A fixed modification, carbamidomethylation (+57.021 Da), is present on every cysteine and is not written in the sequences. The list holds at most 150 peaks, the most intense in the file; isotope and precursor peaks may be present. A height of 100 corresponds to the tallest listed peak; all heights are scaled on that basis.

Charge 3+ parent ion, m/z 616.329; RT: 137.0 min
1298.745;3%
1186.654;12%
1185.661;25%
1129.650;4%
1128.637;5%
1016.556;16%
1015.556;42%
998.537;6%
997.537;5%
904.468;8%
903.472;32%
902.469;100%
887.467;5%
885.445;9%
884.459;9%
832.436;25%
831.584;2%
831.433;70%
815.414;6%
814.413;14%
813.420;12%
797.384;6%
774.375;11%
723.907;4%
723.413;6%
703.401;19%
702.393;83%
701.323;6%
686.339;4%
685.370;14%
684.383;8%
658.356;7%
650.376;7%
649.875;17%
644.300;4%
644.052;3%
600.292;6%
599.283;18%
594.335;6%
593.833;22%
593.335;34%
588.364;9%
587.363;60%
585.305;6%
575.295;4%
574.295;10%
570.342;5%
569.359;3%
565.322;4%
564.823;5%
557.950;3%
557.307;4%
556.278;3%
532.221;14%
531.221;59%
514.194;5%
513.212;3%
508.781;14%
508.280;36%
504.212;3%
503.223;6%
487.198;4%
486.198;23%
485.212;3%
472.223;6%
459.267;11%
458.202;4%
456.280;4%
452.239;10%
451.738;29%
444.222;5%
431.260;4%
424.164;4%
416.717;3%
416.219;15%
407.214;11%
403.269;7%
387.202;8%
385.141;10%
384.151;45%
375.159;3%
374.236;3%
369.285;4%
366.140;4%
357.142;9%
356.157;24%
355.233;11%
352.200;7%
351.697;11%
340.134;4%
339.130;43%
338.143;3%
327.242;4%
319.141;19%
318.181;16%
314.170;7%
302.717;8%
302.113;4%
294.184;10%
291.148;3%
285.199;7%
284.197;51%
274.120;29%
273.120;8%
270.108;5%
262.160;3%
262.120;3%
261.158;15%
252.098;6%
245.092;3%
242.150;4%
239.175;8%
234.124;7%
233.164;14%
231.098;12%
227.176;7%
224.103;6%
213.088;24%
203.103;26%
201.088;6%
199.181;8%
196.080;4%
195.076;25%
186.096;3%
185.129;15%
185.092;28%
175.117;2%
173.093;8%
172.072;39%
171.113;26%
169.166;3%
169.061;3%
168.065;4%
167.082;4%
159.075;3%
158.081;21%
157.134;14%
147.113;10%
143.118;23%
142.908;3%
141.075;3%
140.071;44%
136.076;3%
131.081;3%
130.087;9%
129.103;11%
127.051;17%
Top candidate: ETGNFLGLLAEN[Deamidated]GRLNK - firm
Modified residues: deamidation on N12 | Formula: C80H131N23O27 | Monoisotopic mass: 1845.9585 Da | Share of listed intensity explained: 71% | Bonds covered: 13 of 16 | Neutral mass: 1845.965 Da | Stretches of unproven order: E1-T2, G3-N4, G13-R14
Peak annotations: 147.113 [y1]; 261.158 [y2]; 131.081 [y2²⁺]; 374.236 [y3]; 587.363 [y5]; 294.184 [y5²⁺]; 702.393 [y6]; 351.697 [y6²⁺]; 831.433 [y7]; 416.219 [y7²⁺]; 902.469 [y8]; 451.738 [y8²⁺]; 1015.556 [y9]; 508.280 [y9²⁺]; 1128.637 [y10]; 564.823 [y10²⁺]; 1185.661 [y11]; 593.335 [y11²⁺]; 1298.745 [y12]; 649.875 [y12²⁺]; 723.413 [y13²⁺]; 231.098 [b2]; 129.103 [y1-H2O]; 130.087 [y1-NH3]; 570.342 [y5-NH3]; 685.370 [y6-NH3]; 813.420 [y7-H2O]; 407.214 [y7-H2O²⁺]; 884.459 [y8-H2O]; 885.445 [y8-NH3]; 997.537 [y9-H2O]; 213.088 [b2-H2O]; 270.108 [b3-H2O]; 384.151 [b4-H2O]; 531.221 [b5-H2O]; 644.300 [b6-H2O]; 701.323 [b7-H2O]; 814.413 [b8-H2O]; 998.537 [b10-H2O]; 203.103 [a2]; 143.118 [internal LG-CO]; 157.134 [internal LA-CO]; 159.075 [internal TG]; 171.113 [internal LG]; 172.072 [internal GN]; 173.093 [internal AE-CO]; 185.129 [internal LA]; 199.181 [internal LL-CO]; 201.088 [internal AE]; 227.176 [internal LL]; 234.124 [internal NF-CO]; 262.120 [internal NF]; 273.120 [internal TGN]; 284.197 [internal LGL]; 314.170 [internal LAE]; 318.181 [internal FLG]; 319.141 [internal GNF]; 355.233 [internal GLLA]; 458.202 [internal EN[Deamidated]GR]; 262.160 [y2+i]; 285.199 [internal LGL+i]; 352.200 [y6²⁺+i]; 416.717 [y7²⁺+i]; 452.239 [y8²⁺+i]; 508.781 [y9²⁺+i]; 532.221 [b5-H2O+i]; 565.322 [y10²⁺+i]; 588.364 [y5+i]; 593.833 [y11²⁺+i]; 594.335 [y11²⁺+2i]; 650.376 [y12²⁺+i]; 703.401 [y6+i]; 815.414 [b8-H2O+i]; 832.436 [y7+i]; 903.472 [y8+i]; 904.468 [y8+2i]; 1016.556 [y9+i]; 1129.650 [y10+i]; 1186.654 [y11+i]

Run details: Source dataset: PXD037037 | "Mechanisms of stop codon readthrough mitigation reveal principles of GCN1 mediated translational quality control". The study covers Caenorhabditis elegans and Homo sapiens. Cleaved with trypsin. Data were collected with HCD fragmentation on Q Exactive HF.